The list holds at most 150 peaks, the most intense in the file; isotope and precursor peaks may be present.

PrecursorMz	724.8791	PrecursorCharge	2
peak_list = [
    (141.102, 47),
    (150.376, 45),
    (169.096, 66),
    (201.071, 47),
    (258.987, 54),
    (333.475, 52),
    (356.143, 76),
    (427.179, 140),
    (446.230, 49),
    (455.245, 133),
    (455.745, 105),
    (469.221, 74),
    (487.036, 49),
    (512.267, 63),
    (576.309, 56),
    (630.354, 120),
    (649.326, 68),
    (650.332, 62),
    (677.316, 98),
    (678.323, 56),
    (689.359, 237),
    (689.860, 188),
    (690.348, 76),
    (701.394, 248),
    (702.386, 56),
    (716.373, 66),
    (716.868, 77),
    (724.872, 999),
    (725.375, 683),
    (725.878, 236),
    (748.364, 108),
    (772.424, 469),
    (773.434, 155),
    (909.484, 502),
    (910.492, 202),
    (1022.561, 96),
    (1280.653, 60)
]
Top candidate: APEELHAAALEAAR (99%)
PTMs: none; Molecular formula: C62H101N19O21; Monoisotopic mass: 1447.7419 Da; Explained intensity: 88%; Bonds covered: 9 of 13; Measured neutral mass: 1447.744 Da; Termini: one end was not made by the enzyme; Stretches of unproven order: A9-L10, E11-R14
Fragment matches:
* 724.872 = p 2+
* 725.375 = p 2+ 13C
* 909.484 = y9
* 772.424 = y8
* 701.394 = y7
* 689.359 = y13 2+
* 725.878 = p 2+ 13C2
* 910.492 = y9 13C
* 689.860 = y13 2+ 13C
* 773.434 = y8 13C
* 427.179 = b4
* 455.245 = y9 2+
* 630.354 = y6
* 748.364 = b7
* 455.745 = y9 2+ 13C
* 677.316 = b6
* 1022.561 = y10
* 356.143 = int(PEE)
* 649.326 = a6
* 169.096 = b2
* 1280.653 = y12
* 576.309 = y11 2+
* 678.323 = b6 13C
* 446.230 = y4
* 141.102 = a2

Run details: Protease: trypsin. How were the spectra acquired? On Orbitrap Exploris 480, using HCD.